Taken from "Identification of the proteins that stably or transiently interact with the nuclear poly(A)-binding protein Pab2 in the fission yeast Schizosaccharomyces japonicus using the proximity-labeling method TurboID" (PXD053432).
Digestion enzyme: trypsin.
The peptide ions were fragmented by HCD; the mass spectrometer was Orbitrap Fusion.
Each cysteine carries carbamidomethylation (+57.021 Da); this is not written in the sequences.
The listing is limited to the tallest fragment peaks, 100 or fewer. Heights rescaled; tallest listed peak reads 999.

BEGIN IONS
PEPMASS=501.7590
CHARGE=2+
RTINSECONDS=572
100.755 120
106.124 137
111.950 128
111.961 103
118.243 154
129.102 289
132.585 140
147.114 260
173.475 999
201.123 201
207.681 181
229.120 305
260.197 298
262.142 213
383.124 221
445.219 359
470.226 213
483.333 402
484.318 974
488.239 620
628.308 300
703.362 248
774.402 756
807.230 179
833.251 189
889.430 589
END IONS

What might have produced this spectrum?
LDASKPEDK [secure, 99%]

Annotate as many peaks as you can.
774.402 is y7; 488.239 is y4; 889.430 is y8; 445.219 is y8++; 229.120 is b2; 129.102 is y1-H2O; 147.114 is y1; 703.362 is y6; 262.142 is y2; 470.226 is y4-H2O; 201.123 is a2

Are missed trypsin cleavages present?
Zero missed sites.

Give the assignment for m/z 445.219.
Ion: y8++. m/z: 445.219. Corresponds to the last 8 residues (DASKPEDK), charge 2+.